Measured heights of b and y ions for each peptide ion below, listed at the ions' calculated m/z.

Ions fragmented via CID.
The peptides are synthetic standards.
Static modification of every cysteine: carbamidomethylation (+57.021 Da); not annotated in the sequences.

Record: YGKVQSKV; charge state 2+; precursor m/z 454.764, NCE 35
221.092	7	b2
246.181	6	y2
332.177	1	b6++
333.213	16	y3
344.721	26	y6++
349.187	14	b3
373.232	24	y7++
396.224	100	b7++
448.255	24	b4
461.272	7	y4
560.340	42	y5
576.314	20	b5
663.346	27	b6
688.435	8	y6
745.457	14	y7
791.441	12	b7

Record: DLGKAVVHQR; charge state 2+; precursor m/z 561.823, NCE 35
175.119	7	y1
229.118	3	b2
286.140	3	b3
303.178	12	y2
355.209	4	y6++
410.737	2	b8++
414.235	7	b4
419.256	13	y7++
440.236	27	y3
447.767	54	y8++
474.767	2	b9++
485.272	17	b5
504.309	100	y9++
539.305	57	y4
584.340	15	b6
638.373	42	y5
683.409	11	b7
709.410	87	y6
820.468	13	b8
837.505	3	y7
894.527	7	y8
948.526	10	b9

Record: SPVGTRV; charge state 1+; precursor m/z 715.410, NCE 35
274.187	4	y2
284.160	10	b3
341.182	4	b4
375.235	3	y3
432.257	13	y4
442.230	6	b5
531.325	10	y5
598.331	100	b6
628.378	8	y6

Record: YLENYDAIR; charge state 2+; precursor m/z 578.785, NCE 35
175.119	2	y1
277.155	26	b2
288.203	5	y2
359.240	7	y3
406.197	9	b3
440.712	3	y7++
474.267	23	y4
497.254	5	y8++
520.240	6	b4
637.330	15	y5
683.304	7	b5
751.373	35	y6
798.330	3	b6
869.368	1	b7
880.416	100	y7
982.452	3	b8
993.500	4	y8